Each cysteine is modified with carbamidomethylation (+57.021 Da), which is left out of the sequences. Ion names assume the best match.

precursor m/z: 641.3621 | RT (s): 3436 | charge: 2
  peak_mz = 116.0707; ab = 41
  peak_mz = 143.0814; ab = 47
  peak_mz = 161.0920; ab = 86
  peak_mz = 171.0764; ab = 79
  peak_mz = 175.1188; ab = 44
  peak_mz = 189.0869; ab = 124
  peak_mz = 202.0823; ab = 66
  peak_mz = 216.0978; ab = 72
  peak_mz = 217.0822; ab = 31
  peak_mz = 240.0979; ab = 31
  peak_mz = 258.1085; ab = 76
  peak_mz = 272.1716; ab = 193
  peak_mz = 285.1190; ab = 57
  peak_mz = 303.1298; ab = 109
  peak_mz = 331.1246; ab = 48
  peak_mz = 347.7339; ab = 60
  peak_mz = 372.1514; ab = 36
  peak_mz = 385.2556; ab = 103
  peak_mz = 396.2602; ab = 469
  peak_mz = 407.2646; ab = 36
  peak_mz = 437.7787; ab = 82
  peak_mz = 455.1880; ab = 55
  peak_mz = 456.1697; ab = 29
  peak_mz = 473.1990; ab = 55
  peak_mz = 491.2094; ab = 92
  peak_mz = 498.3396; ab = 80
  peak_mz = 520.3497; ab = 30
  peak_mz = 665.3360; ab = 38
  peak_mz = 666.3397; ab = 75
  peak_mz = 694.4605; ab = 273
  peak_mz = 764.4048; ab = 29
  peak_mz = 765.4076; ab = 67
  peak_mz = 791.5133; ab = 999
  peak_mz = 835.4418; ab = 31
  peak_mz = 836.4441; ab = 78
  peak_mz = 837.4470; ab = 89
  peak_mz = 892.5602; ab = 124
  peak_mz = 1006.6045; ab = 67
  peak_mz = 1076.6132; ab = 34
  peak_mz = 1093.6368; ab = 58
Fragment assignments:
175.1188 → y1 +R
272.1716 → y2 +P
385.2556 → y3 +I
498.3396 → y4 +I
694.4605 → y6 +PV
347.7339 → y6^2+
791.5133 → y7 +P
396.2602 → y7^2+
892.5602 → y8 +T
1006.6045 → y9 +N
1093.6368 → y10 +S
189.0869 → b2 +ST
491.2094 → b5 +SNT
437.7787 → y8-H2O^2+
1076.6132 → y10-NH3
171.0764 → b2-H2O
258.1085 → b3-H2O
372.1514 → b4-H2O
473.1990 → b5-H2O
161.0920 → a2
202.0823 → internal SN
216.0978 → internal NT
285.1190 → internal TSN-H2O
303.1298 → internal TSN
407.2646 → internal PPVI
520.3497 → internal PPVII
ID: STSNTPPVIIPR (99%)
PTMs: none | Calculated monoisotopic mass: 1280.7089 Da | Error: +0.6 ppm | From protein: Eukaryotic translation initiation factor 3 30 kDa subunit (A0A0F7SL80) | Protein's organism: Phaffia rhodozyma | Measured neutral mass: 1280.710 Da | Order taken from the database: S1-T2, P7-V8

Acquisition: The sample was obtained from Phaffia rhodozyma. Recorded for this sample: strain: CBS 6938; genotype: wild type; material: cells; time: 12 h culture; extract: K-ε-GG ubiquitin remnant peptide enrichment. The digest was prepared with trypsin. Which instrument and fragmentation? Q Exactive HF-X and HCD.